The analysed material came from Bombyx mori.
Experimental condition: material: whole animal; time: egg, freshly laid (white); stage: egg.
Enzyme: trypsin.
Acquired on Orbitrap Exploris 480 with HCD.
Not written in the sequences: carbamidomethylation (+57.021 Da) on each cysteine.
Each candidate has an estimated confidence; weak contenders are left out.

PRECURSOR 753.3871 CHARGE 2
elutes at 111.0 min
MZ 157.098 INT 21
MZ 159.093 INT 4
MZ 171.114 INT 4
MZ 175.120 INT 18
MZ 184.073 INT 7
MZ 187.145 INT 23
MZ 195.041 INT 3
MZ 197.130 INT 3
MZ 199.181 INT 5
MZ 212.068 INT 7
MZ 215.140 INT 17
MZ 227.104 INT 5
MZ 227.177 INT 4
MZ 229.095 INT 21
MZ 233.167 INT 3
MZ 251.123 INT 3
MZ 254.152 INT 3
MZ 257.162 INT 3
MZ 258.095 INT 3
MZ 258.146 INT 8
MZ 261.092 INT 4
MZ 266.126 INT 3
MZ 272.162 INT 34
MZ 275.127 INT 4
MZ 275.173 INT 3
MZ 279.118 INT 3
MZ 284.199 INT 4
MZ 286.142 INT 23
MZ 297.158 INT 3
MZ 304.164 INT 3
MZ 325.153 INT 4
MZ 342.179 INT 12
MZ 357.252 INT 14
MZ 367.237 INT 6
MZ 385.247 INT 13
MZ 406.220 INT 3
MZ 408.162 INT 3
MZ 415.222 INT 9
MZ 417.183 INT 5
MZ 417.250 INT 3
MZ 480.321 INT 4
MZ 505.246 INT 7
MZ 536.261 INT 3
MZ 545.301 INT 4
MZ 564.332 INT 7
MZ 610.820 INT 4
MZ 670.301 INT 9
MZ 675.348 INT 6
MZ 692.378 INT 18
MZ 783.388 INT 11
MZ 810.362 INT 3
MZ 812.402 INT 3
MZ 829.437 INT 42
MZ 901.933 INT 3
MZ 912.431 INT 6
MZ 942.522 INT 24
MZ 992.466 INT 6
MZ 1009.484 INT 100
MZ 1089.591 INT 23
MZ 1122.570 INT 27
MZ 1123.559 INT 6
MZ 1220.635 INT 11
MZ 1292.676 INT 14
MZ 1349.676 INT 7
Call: GVEMFIHQFLER
Confidence: confident, 99%
Modifications: none
Theoretical neutral mass: 1504.7497 Da
Precursor mass error: +6.6 ppm
Intensity explained: 35%
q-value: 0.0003
Taxon: Bombyx mori
Stretches of unproven order: G1-V2, Q8-F9
Fragment matches:
MZ 157.098 INT 21 b_2
MZ 159.093 INT 4 ?
MZ 171.114 INT 4 ?
MZ 175.120 INT 18 y_1
MZ 184.073 INT 7 ?
MZ 187.145 INT 23 ?
MZ 195.041 INT 3 ?
MZ 197.130 INT 3 ?
MZ 199.181 INT 5 ?
MZ 212.068 INT 7 ?
MZ 215.140 INT 17 ?
MZ 227.104 INT 5 ?
MZ 227.177 INT 4 ?
MZ 229.095 INT 21 ?
MZ 233.167 INT 3 ?
MZ 251.123 INT 3 ?
MZ 254.152 INT 3 ?
MZ 257.162 INT 3 ?
MZ 258.095 INT 3 ?
MZ 258.146 INT 8 a_3
MZ 261.092 INT 4 ?
MZ 266.126 INT 3 ?
MZ 272.162 INT 34 ?
MZ 275.127 INT 4 ?
MZ 275.173 INT 3 ?
MZ 279.118 INT 3 ?
MZ 284.199 INT 4 ?
MZ 286.142 INT 23 b_3
MZ 297.158 INT 3 ?
MZ 304.164 INT 3 y_2
MZ 325.153 INT 4 ?
MZ 342.179 INT 12 ?
MZ 357.252 INT 14 ?
MZ 367.237 INT 6 ?
MZ 385.247 INT 13 ?
MZ 406.220 INT 3 y_6-H2O 2+
MZ 408.162 INT 3 int. EMF
MZ 415.222 INT 9 y_6 2+
MZ 417.183 INT 5 b_4
MZ 417.250 INT 3 y_3
MZ 480.321 INT 4 ?
MZ 505.246 INT 7 ?
MZ 536.261 INT 3 b_9-H2O 2+
MZ 545.301 INT 4 y_8 2+
MZ 564.332 INT 7 ?
MZ 610.820 INT 4 y_9 2+
MZ 670.301 INT 9 ?
MZ 675.348 INT 6 y_10 2+
MZ 692.378 INT 18 y_5
MZ 783.388 INT 11 ?
MZ 810.362 INT 3 ?
MZ 812.402 INT 3 ?
MZ 829.437 INT 42 y_6
MZ 901.933 INT 3 ?
MZ 912.431 INT 6 ?
MZ 942.522 INT 24 y_7
MZ 992.466 INT 6 ?
MZ 1009.484 INT 100 ?
MZ 1089.591 INT 23 y_8
MZ 1122.570 INT 27 ?
MZ 1123.559 INT 6 ?
MZ 1220.635 INT 11 y_9
MZ 1292.676 INT 14 ?
MZ 1349.676 INT 7 y_10